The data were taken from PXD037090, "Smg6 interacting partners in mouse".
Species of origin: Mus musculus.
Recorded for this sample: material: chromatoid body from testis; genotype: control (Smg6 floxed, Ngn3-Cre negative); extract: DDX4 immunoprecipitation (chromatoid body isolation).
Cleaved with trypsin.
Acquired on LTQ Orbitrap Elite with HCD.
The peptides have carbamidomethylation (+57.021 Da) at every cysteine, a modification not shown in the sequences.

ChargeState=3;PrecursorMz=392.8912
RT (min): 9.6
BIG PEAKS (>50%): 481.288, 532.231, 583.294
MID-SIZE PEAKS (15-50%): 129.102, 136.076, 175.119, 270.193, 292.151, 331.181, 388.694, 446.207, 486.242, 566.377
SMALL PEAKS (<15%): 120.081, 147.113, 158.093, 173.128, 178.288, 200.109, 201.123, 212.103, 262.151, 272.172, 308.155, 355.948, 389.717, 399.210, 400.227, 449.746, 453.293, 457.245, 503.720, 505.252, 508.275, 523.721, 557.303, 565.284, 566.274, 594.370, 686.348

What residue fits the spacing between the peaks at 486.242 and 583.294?
The distance between the peaks is 97.052, which fits the residue mass of proline (P), 97.053.

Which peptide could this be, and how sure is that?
{"RLPNLPSHSR": "99%"}

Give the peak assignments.
| m/z | ion |
|---|---|
| 175.119 | y1 |
| 262.151 | y2 |
| 399.210 | y3 |
| 200.109 | y3^2+ |
| 486.242 | y4 |
| 583.294 | y5 |
| 292.151 | y5^2+ |
| 270.193 | b2 |
| 481.288 | b4 |
| 594.370 | b5 |
| 158.093 | y1-NH3 |
| 565.284 | y5-H2O |
| 566.274 | y5-NH3 |
| 449.746 | b8-NH3^2+ |
| 453.293 | a4 |
| 566.377 | a5 |
| 212.103 | internal-PN |

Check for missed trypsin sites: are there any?
1, on the C-terminal side of R1.